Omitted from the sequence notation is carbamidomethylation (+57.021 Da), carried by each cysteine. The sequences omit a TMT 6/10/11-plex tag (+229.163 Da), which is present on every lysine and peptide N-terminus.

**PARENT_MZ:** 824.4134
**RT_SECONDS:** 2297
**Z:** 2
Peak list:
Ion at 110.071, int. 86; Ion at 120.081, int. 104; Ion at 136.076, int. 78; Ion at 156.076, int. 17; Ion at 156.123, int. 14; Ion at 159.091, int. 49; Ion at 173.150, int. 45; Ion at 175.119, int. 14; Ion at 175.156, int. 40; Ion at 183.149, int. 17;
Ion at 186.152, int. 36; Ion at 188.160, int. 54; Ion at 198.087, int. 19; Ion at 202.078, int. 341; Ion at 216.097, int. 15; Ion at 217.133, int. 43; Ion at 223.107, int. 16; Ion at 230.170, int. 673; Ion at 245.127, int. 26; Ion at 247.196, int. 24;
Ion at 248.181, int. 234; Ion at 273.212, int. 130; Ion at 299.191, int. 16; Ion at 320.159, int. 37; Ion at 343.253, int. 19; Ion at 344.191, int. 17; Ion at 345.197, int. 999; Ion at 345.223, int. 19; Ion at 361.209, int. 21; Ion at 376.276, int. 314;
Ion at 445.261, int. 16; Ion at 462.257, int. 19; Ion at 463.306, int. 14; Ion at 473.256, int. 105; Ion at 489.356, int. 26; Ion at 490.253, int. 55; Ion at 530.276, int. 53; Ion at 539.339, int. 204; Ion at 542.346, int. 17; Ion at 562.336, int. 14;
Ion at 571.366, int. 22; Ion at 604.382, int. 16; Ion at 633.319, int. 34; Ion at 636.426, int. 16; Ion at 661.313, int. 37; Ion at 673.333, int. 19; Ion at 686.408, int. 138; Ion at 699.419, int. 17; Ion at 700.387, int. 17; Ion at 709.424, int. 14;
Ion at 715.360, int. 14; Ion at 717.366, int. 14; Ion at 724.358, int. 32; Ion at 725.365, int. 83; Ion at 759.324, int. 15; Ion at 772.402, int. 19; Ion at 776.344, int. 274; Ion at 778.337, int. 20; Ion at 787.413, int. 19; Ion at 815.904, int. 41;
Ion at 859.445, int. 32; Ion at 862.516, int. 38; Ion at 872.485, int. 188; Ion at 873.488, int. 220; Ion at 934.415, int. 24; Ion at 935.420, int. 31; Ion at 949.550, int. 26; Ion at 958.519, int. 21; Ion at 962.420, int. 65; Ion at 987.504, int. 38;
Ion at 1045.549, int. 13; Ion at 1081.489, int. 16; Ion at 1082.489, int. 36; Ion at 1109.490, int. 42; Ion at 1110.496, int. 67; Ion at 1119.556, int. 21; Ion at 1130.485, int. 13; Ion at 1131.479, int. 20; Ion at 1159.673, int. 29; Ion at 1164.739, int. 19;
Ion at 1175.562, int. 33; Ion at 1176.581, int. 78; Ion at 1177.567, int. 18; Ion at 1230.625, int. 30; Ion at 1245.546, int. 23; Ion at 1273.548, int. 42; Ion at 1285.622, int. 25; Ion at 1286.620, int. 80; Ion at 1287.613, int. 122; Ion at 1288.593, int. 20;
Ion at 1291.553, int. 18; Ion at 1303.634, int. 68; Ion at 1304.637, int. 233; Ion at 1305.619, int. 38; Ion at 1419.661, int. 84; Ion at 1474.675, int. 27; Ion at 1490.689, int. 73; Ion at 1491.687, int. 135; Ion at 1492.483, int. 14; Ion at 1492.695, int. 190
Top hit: N[+0.9840]QGMDWFYK, confident, 99%
Modifications: deamidation on N1
Chemical formula: C71[13C]8H112N14[15N]2O20S
Calculated mass: 1646.8169 Da
Mass error: -2.8 ppm
Bonds covered: 8 of 8
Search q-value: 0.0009
Source protein: Uncharacterized protein (EU348_05625, A0A411DK28)
Observed mass: 1646.812 Da
Order not fixed by the main ion series: none
Peak annotations: {"y1": 376.28, "y2": 539.34, "y3": 686.41, "y4": 872.49, "y5": 987.50, "y8": 1303.63, "b1": 345.20, "b2": 473.26, "b3": 530.28, "b4": 661.31, "b5": 776.34, "b6": 962.42, "b7": 1109.49, "y8-H2O": 1285.62, "b5-NH3": 759.32, "a2": 445.26, "a4": 633.32, "precursor-NH3 2+": 815.90, "imm F": 120.08, "imm Y": 136.08, "imm W": 159.09, "whole tag": 230.17}

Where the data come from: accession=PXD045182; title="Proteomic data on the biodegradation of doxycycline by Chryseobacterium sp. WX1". The sample was prepared from Chryseobacterium sp. P567. The sample: strain: WX1; material: cells; time: 24 h; medium: doxycycline degradation medium. Peptides were produced with trypsin as the protease. Instrument: Orbitrap Exploris 480, HCD.